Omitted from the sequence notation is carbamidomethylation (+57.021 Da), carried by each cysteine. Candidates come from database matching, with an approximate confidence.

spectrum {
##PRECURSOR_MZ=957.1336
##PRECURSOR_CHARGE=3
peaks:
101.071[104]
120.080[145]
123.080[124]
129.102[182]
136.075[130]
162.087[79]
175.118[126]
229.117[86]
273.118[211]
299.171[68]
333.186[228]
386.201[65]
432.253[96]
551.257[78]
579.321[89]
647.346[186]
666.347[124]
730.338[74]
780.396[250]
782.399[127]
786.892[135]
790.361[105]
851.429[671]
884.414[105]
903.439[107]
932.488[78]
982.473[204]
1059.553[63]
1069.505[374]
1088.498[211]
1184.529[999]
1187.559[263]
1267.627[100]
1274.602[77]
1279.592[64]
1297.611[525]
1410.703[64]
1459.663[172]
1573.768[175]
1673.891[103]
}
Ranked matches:
1. GEIK[Crotonyl]LCDFGVSGQLIDSMANSFVGTR: possible
Peak labels: 101.071 Imm-Q; 120.080 Imm-F; 175.118 y_1; 229.117 int ID; 273.118 int SGQ; 299.171 int GQL; 333.186 y_3; 386.201 int SGQL; 432.253 y_4; 579.321 y_5; 666.347 y_6; 730.338 b_13(2+); 780.396 y_7; 786.892 b_14(2+); 851.429 y_8; 884.414 b_7; 982.473 y_9; 1069.505 y_10; 1088.498 b_9; 1184.529 y_11; 1187.559 b_10; 1274.602 b_11; 1279.592 y_12-H2O; 1297.611 y_12; 1410.703 y_13; 1459.663 b_13

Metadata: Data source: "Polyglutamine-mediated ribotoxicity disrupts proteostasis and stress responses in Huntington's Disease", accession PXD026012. The study covers Homo sapiens and Mus musculus. Conditions of this sample: method: HCD, Orbitrap MS/MS peak list (MaxQuant). Protease used: trypsin. Fragment peaks have been charge-reduced to 1+ wherever their charge could be determined.